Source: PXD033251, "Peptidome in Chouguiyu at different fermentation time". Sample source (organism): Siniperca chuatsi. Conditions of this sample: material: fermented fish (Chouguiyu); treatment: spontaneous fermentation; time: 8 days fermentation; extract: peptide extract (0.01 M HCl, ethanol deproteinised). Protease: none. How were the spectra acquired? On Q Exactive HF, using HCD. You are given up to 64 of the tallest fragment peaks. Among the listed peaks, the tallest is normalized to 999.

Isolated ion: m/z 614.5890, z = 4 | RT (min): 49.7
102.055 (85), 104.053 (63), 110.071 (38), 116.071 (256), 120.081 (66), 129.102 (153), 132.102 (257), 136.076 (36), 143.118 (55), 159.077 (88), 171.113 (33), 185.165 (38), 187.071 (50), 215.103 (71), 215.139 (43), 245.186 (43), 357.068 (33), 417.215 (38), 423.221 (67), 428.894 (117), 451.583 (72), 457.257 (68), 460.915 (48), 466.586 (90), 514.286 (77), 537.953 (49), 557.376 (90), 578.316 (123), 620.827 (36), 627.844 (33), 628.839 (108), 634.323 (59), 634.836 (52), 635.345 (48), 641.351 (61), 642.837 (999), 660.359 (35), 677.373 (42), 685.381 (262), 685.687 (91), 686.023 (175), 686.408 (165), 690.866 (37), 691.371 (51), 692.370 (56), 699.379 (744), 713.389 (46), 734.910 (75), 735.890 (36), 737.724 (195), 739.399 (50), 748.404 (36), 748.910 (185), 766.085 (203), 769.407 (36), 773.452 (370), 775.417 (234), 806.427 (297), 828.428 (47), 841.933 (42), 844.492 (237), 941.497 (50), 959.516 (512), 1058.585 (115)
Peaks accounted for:
mz,ion
132.10,y1 +L
245.19,y2 +L
557.38,y5 +RVG
773.45,y7 +SE
844.49,y8 +A
959.52,y9 +D
1058.59,y10 +V
514.29,b9^2+
578.32,b10^2+ +Q
642.84,b11^2+ +E
428.89,b11^3+
699.38,b12^2+ +L
466.59,b12^3+
748.91,b13^2+ +V
806.43,b14^2+ +D
537.95,b14^3+
685.69,b18^3+
737.72,b20^3+ +VG
775.42,b21^3+ +L
941.50,y9-H2O
634.32,b11-NH3^2+
690.87,b12-NH3^2+
143.12,int(VA-CO)
159.08,int(AS)
171.11,int(VA)
187.07,int(DA)
215.10,int(VD)
102.06,immonium E
686.02,b18^3+ isotope
691.37,b12-NH3^2+ isotope
Peptide call: TERGRKVAEQELVDASERVGLL
Probability: 99%
Calculated monoisotopic mass: 2454.3190 Da; Precursor mass error: +3.2 ppm; Intensity explained: 69%; Bonds covered: 11 of 21; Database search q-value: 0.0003